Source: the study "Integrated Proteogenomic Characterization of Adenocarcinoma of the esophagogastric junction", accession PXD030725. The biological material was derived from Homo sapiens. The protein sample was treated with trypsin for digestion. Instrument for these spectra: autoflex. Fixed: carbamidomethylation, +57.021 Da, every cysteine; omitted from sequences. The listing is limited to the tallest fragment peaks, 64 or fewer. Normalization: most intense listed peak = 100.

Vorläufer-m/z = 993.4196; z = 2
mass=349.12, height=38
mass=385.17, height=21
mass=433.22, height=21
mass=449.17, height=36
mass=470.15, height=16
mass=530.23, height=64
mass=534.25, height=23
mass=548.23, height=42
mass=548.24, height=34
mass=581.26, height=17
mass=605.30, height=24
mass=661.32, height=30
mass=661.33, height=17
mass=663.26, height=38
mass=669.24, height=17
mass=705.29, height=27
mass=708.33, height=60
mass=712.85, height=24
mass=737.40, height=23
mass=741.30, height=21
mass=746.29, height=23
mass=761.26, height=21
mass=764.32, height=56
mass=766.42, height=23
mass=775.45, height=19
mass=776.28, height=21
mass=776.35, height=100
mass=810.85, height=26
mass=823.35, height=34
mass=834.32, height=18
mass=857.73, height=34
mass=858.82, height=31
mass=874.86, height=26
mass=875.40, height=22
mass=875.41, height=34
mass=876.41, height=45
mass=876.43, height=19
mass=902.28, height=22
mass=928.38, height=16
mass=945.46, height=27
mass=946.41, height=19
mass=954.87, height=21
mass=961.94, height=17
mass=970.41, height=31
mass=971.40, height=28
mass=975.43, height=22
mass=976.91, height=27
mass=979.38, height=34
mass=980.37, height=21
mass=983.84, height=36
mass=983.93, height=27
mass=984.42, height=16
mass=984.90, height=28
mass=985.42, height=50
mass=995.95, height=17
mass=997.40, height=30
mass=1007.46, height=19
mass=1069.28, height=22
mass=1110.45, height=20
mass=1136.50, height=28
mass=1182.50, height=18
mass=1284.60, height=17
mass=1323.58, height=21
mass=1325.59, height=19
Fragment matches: y6 (661.33) | y7 +N(deam) (776.35) | y8 +V (875.41) | y12 (1323.58) | b4 (449.17) | b5 +V (548.24) | b6 +D (663.26) | b7 +T (764.32) | y15-H2O^2 (810.85) | y16-H2O^2 (875.40) | b5-H2O (530.23) | b7-H2O (746.29) | precursor-H2O^2 (984.42) | precursor-NH3^2 (984.90)
Peptide call: M(ox)AETVDTSEMVN(deam)GATEQR (uncertain)